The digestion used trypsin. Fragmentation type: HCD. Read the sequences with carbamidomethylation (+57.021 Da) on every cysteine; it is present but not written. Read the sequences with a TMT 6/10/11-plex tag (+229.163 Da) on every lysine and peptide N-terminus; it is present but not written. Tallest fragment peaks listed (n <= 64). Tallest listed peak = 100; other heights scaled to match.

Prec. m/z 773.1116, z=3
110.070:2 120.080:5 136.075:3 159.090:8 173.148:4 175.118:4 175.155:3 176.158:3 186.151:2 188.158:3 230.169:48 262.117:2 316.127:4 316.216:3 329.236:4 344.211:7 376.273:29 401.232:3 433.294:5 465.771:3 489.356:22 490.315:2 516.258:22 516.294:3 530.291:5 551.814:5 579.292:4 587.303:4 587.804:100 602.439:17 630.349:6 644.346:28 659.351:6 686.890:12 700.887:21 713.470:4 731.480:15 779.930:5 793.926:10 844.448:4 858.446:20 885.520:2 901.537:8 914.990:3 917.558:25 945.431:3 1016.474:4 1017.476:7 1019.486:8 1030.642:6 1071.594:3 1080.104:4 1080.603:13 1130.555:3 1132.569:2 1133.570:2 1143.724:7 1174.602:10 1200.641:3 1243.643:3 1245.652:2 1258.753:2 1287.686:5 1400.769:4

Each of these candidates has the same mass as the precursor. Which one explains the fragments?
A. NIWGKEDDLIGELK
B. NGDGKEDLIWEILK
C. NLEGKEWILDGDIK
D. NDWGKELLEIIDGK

Option B.

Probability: 99%
Identified fragments:
ion	m/z
imm(W)	159.090
intact tag	230.169
WE internal	316.127
a1	316.216
b1	344.211
y1	376.273
b2	401.232
b5++	465.771
y2	489.356
b3	516.258
b6++	530.291
b7-NH3++	579.292
b7++	587.804
y3	602.439
b8++	644.346
DGKE internal	659.351
b9++	700.887
y4-H2O	713.470
y4	731.480
b10++	793.926
b11++	858.446
y11++	901.537
b12++	914.990
y5	917.558
y6	1030.642
y7	1143.724
b7	1174.602
y8	1258.753
b8	1287.686
b9	1400.769